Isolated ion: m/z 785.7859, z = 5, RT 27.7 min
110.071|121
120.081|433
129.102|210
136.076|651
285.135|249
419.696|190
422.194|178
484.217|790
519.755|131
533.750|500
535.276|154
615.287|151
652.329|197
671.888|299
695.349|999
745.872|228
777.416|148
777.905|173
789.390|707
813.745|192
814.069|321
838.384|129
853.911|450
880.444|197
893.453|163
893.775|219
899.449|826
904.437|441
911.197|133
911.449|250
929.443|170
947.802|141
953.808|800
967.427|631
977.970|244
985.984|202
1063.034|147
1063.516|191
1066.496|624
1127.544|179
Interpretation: FHHISTDEVYGSLGKEGLFTESTPYRPHSPYSASK [99%]
Formula: C177H258N46O56 | Calculated monoisotopic mass: 3923.8755 Da | Intensity explained: 81% | Bonds covered: 17 of 34 | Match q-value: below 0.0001 | Protein match: dTDP-glucose 4,6-dehydratase (Amuc_0209, B2UMA4) | Residues: 127-161 | Measured neutral mass: 3923.893 Da | Order taken from the database: F1-H2, S5-D7, S12-K15, E16-G17, P24-S29, P30-K35
Labelled peaks:
ion	m/z
y6	652.33
y12²⁺	695.35
y13²⁺ +T	745.87
y14²⁺ +S	789.39
y15²⁺ +E	853.91
y16²⁺ +T	904.44
y17²⁺ +F	977.97
y20²⁺ +EGL	1127.54
y24³⁺	880.44
y25³⁺ +G	899.45
y26³⁺ +Y	953.81
b2 +FH	285.14
b3 +H	422.19
b4 +I	535.28
b7 +STD	838.38
b7²⁺	419.70
b8 +E	967.43
b8²⁺	484.22
b9 +V	1066.50
b9²⁺	533.75
b10²⁺ +Y	615.29
b17²⁺	929.44
b18²⁺ +L	985.98
y1-H2O	129.10
imm. H	110.07
imm. F	120.08
imm. Y	136.08

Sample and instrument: Species: Akkermansia muciniphila ATCC BAA-835. Experimental condition: strain: MucT (ATCC BAA-835); material: cells; medium: basal medium; treatment: vehicle control; time: 21 h. Proteins were subjected to digestion with trypsin. Fragmentation: HCD; instrument: Orbitrap Exploris 480.